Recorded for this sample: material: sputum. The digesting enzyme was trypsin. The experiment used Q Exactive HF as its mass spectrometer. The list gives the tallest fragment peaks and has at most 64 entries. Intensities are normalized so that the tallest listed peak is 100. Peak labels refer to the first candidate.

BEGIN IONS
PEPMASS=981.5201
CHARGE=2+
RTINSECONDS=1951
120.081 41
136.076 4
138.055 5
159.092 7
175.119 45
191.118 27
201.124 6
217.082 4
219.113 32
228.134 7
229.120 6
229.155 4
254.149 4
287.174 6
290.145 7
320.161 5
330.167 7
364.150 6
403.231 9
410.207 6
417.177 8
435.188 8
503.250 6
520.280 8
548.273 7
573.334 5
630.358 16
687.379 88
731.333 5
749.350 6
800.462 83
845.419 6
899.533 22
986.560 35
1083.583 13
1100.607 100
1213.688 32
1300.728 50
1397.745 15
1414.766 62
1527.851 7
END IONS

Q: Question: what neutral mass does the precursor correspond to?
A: Result 1961.026 Da; calc: (m/z − 1.00728) × 2.

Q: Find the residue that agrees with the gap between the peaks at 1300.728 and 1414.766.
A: Spacing 114.038 -> asparagine (N), residue mass 114.043.

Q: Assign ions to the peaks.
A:
* 120.081 = immonium F
* 175.119 = y1
* 191.118 = a2
* 201.124 = int SI
* 217.082 = int TD
* 219.113 = b2
* 228.134 = int LN
* 229.120 = int DL
* 290.145 = y2
* 320.161 = b3
* 330.167 = int TDL
* 364.150 = int FTD
* 403.231 = y3
* 417.177 = b4-H2O
* 435.188 = b4
* 520.280 = a5
* 548.273 = b5
* 573.334 = y5
* 630.358 = y6
* 687.379 = y7
* 731.333 = b7-H2O
* 749.350 = b7
* 800.462 = y8
* 899.533 = y9
* 986.560 = y10
* 1083.583 = y11-NH3
* 1100.607 = y11
* 1213.688 = y12
* 1300.728 = y13
* 1397.745 = y14-NH3
* 1414.766 = y14
* 1527.851 = y15

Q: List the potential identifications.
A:
1. AFTDLNSINSVLGGGILDR (near certain, 99%)

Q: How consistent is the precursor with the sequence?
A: The mass error is +2.0 ppm, as the calculated m/z is 981.5182.

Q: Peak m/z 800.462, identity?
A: The m/z 800.462 peak is y8, meaning the last 8 residues (LGGGILDR), charge 1+.

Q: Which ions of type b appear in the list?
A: b2, b3, b4, b5 and b7.

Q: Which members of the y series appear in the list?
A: y1, y2, y3, y5, y6, y7, y8, y9, y10, y11, y12, y13, y14 and y15.